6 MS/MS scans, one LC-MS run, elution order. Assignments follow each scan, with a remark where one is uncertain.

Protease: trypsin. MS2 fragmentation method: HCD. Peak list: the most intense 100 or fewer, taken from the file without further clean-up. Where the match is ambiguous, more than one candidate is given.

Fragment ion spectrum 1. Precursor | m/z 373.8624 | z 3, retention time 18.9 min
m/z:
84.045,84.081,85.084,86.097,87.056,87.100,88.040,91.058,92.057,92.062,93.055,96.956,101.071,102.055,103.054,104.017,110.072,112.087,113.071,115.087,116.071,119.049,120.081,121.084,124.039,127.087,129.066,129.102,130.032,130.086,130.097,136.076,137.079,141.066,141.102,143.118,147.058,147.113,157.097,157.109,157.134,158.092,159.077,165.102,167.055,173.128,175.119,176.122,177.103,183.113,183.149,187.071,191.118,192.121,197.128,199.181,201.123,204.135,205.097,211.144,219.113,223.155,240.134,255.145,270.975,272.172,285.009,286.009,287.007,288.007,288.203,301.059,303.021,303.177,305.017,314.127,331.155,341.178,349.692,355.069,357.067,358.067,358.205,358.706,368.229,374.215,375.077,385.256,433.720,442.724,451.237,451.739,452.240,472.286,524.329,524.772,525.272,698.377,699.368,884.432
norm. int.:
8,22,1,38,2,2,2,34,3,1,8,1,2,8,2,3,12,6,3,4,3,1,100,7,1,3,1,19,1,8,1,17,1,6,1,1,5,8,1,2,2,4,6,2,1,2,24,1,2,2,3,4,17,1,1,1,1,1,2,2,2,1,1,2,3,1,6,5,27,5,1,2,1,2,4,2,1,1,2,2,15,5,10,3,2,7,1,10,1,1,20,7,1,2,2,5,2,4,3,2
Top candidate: AFGEC[+71.0371]RPLR
Estimated confidence: moderate
Fragment annotation: {"84.045": "E-H2O immonium", "86.097": "L/I immonium", "87.100": "L/I immonium 13C", "102.055": "E immonium", "112.087": "R-NH3 immonium", "120.081": "F immonium", "121.084": "F immonium 13C", "157.109": "y1-H2O", "158.092": "y1-NH3", "159.077": "internal GE-CO", "175.119": "y1", "176.122": "y1 13C", "177.103": "internal FG-CO", "183.149": "internal PL-CO", "187.071": "internal GE", "191.118": "a2", "192.121": "a2 13C", "205.097": "internal FG", "211.144": "internal PL", "219.113": "b2", "288.203": "y2", "331.155": "internal C[+71.0371]R", "349.692": "y5-NH3 2+", "358.205": "y5 2+", "358.706": "y5 2+ 13C", "368.229": "y3-NH3", "385.256": "y3", "442.724": "y7-NH3 2+", "451.237": "y7 2+", "451.739": "y7 2+ 13C", "452.240": "y7 2+ 13C2", "524.329": "y4-NH3", "524.772": "y8 2+", "525.272": "y8 2+ 13C", "698.377": "y5-NH3", "884.432": "y7-NH3"}

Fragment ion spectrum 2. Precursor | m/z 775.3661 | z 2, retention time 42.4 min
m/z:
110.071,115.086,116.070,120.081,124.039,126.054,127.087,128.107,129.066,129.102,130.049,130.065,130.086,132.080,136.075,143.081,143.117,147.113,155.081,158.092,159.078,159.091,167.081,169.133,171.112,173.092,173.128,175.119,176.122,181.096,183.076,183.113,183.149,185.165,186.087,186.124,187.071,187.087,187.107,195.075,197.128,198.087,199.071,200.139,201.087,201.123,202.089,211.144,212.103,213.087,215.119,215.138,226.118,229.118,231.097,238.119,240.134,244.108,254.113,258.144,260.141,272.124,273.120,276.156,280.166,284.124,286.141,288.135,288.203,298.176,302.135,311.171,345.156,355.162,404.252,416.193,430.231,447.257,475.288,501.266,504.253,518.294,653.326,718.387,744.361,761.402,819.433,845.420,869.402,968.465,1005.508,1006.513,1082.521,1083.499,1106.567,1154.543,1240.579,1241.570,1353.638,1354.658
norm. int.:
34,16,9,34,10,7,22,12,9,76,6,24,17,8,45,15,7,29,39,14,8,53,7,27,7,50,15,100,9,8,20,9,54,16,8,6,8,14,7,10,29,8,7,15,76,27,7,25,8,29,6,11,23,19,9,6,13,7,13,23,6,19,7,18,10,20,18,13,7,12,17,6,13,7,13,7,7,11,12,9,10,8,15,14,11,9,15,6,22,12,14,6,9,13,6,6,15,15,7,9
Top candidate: none found

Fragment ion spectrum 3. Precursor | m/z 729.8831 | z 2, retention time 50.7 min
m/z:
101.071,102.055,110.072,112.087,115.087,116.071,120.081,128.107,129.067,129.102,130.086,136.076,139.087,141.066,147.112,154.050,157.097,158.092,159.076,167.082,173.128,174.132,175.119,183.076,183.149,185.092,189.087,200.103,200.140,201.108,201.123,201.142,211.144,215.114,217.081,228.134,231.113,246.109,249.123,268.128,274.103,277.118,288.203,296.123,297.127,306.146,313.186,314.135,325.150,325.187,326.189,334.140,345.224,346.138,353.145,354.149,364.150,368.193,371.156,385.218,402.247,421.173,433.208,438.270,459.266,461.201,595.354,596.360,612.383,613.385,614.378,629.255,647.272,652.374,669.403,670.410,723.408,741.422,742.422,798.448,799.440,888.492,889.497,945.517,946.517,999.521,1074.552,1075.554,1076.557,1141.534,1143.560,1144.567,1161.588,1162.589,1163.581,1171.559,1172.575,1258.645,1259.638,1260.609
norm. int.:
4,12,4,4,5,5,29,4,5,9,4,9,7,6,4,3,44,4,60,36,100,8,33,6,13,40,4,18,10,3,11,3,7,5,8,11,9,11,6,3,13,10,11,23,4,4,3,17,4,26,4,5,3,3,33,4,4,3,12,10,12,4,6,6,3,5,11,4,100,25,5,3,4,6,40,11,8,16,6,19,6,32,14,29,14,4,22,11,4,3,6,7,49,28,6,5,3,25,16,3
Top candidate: SLPSE[+57.0215]FEPINLR
Estimated confidence: moderate
Fragment annotation: {"102.055": "E immonium", "112.087": "R-NH3 immonium", "120.081": "F immonium", "157.097": "internal PS-CO", "158.092": "y1-NH3", "167.082": "internal PS-H2O", "173.128": "a2", "174.132": "a2 13C", "175.119": "y1", "183.149": "internal LP-CO", "185.092": "internal PS", "200.140": "internal IN-CO", "201.123": "b2", "201.142": "internal IN-CO 13C", "211.144": "internal LP", "228.134": "internal IN", "246.109": "internal SE[+57.0215]-CO", "249.123": "internal FE-CO", "274.103": "internal SE[+57.0215]", "277.118": "internal FE", "288.203": "y2", "306.146": "internal E[+57.0215]F-CO", "325.187": "internal PIN", "326.189": "internal PIN 13C", "334.140": "internal E[+57.0215]F", "353.145": "internal PSE[+57.0215]-H2O", "354.149": "internal PSE[+57.0215]-H2O 13C", "371.156": "internal PSE[+57.0215]", "385.218": "y3-NH3", "402.247": "y3", "421.173": "internal SE[+57.0215]F", "438.270": "internal PINL", "595.354": "y5-NH3", "596.360": "y5-NH3 13C", "612.383": "y5", "613.385": "y5 13C", "723.408": "y6-H2O", "741.422": "y6", "742.422": "y6 13C", "888.492": "y7", "889.497": "y7 13C", "1074.552": "y8", "1075.554": "y8 13C", "1076.557": "y8 13C2", "1143.560": "a10", "1144.567": "y9-NH3", "1161.588": "y9", "1162.589": "y9 13C", "1171.559": "b10", "1258.645": "y10", "1259.638": "y10 13C"}

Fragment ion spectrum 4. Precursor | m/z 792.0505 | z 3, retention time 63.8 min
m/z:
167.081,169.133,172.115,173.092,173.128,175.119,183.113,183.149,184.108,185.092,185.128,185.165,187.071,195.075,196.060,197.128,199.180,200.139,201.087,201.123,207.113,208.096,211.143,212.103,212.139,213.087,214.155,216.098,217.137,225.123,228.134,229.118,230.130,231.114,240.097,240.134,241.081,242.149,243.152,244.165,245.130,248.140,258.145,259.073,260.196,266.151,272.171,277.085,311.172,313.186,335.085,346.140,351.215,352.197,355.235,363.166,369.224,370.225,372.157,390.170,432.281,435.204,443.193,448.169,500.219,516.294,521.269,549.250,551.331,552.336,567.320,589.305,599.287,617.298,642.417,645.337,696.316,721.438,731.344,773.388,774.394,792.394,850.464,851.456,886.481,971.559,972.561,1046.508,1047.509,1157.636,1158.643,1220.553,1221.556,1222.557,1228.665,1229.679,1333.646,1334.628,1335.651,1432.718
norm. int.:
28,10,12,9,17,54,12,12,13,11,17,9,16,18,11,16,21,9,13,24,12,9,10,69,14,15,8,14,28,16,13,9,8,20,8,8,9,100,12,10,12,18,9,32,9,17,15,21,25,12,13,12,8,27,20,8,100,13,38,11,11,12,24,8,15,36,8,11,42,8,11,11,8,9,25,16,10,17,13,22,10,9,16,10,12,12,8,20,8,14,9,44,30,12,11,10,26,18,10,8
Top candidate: EM[+15.9949]LAGVNPNVIC[+71.0371]C[+57.0215]LQEFPPR
Estimated confidence: strong
Modified residues: oxidation on M2, propionamide on C12 and carbamidomethylation on C13 | Theoretical neutral mass: 2373.1279 Da | Bond coverage: 15 of 19 | Residues the ladder does not order: E1-M2, A4-V6, P8-N9
Fragment annotation: {"175.119": "y1", "213.087": "b2-CH4SO", "228.134": "internal AGV", "242.149": "internal LAG", "243.152": "internal LAG 13C", "259.073": "b2-H2O", "272.171": "y2", "277.085": "b2", "311.172": "internal VNP", "351.215": "y3-H2O", "352.197": "y3-NH3", "369.224": "y3", "370.225": "y3 13C", "372.157": "b3-H2O", "390.170": "b3", "443.193": "b4-H2O", "448.169": "internal IC[+71.0371]C[+57.0215]", "500.219": "b5-H2O", "516.294": "y4", "589.305": "a6", "599.287": "b6-H2O", "617.298": "b6", "645.337": "y5", "731.344": "b7", "773.388": "y6", "774.394": "y6 13C", "886.481": "y7", "1046.508": "y8", "1047.509": "y8 13C", "1220.553": "y9", "1221.556": "y9 13C", "1222.557": "y9 13C2", "1333.646": "y10", "1432.718": "y11"}

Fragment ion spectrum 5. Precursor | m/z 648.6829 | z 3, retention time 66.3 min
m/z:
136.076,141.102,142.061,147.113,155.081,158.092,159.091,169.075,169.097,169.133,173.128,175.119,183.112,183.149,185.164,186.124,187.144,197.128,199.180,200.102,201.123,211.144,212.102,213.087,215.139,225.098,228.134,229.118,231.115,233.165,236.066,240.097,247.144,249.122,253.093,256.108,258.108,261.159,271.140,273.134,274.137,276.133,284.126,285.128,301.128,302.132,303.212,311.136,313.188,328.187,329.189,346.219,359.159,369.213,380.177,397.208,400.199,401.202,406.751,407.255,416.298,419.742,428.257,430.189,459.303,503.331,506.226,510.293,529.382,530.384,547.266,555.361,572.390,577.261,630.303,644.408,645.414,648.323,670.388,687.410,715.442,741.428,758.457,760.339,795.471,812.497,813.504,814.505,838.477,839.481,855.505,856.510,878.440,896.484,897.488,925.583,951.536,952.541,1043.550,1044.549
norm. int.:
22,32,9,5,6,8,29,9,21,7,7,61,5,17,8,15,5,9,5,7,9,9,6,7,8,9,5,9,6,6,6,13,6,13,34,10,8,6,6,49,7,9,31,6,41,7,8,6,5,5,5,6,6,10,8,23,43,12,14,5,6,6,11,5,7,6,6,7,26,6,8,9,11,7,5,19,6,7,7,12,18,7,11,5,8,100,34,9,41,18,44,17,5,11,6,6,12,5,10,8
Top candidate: NWVFTEQALPADLIK[+43.0058]R
Estimated confidence: strong
Modified residues: carbamylation on K15 | Theoretical neutral mass: 1943.0265 Da | Bond coverage: 10 of 15 | Residues the ladder does not order: N1-W2, T5-L9
Fragment annotation: {"158.092": "y1-NH3", "159.091": "W immonium", "175.119": "y1", "273.134": "a2", "274.137": "a2 13C", "284.126": "internal PAD", "285.128": "internal PAD 13C", "301.128": "b2", "302.132": "b2 13C", "313.188": "internal QAL", "329.189": "y2-NH3", "346.219": "y2", "359.159": "internal TEQ", "397.208": "internal LPAD", "400.199": "b3", "401.202": "b3 13C", "419.742": "y7-NH3 2+", "428.257": "y7 2+", "459.303": "y3", "506.226": "internal FTEQ", "510.293": "internal PADLI", "547.266": "b4", "555.361": "y4-NH3", "572.390": "y4", "630.303": "b5-H2O", "670.388": "y5-NH3", "687.410": "y5", "741.428": "y6-NH3", "758.457": "y6", "760.339": "b6-NH3", "838.477": "y7-NH3", "839.481": "y7-NH3 13C", "855.505": "y7", "856.510": "y7 13C"}

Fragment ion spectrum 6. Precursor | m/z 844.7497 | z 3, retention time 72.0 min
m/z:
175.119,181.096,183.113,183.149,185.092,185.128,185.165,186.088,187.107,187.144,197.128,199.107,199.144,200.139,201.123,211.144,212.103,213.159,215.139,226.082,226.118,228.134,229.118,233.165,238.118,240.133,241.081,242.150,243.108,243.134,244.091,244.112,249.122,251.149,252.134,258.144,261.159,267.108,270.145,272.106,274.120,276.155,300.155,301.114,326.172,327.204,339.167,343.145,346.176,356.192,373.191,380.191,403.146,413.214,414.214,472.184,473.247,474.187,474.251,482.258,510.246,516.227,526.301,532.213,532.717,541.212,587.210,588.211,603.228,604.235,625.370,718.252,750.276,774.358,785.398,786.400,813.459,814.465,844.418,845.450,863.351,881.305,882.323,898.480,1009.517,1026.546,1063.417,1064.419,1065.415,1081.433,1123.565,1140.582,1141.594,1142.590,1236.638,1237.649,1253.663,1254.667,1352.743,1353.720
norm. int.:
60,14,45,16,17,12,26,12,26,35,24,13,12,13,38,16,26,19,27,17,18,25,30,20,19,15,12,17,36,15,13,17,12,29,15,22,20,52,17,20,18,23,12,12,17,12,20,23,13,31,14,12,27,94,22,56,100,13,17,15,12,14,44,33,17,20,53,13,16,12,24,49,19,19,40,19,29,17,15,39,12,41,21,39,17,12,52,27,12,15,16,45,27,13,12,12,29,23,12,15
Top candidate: MPC[+71.0371]AEDYLSVVLNQLC[+57.0215]VLHEK
Estimated confidence: moderate
Fragment annotation: {"258.144": "y2-H2O", "276.155": "y2", "327.204": "internal VLN", "343.145": "internal PC[+71.0371]A", "356.192": "internal LNQ", "373.191": "internal LC[+57.0215]V", "380.191": "internal LHE", "403.146": "b3", "413.214": "y3", "414.214": "y3 13C", "472.184": "internal PC[+71.0371]AE", "474.187": "b4", "510.246": "internal C[+57.0215]VLH", "516.227": "internal NQLC[+57.0215]", "526.301": "y4", "587.210": "internal PC[+71.0371]AED", "588.211": "internal PC[+71.0371]AED 13C", "603.228": "b5", "604.235": "b5 13C", "625.370": "y5", "718.252": "b6", "750.276": "internal PC[+71.0371]AEDY", "785.398": "y6", "786.400": "y6 13C", "881.305": "b7", "898.480": "y7", "1009.517": "y8-NH3", "1026.546": "y8", "1063.417": "b9-H2O", "1064.419": "b9-H2O 13C", "1065.415": "b9-H2O 13C2", "1081.433": "b9", "1123.565": "y9-NH3", "1140.582": "y9", "1141.594": "y9 13C", "1142.590": "y9 13C2", "1236.638": "y10-NH3", "1237.649": "y10-NH3 13C", "1253.663": "y10", "1254.667": "y10 13C", "1352.743": "y11"}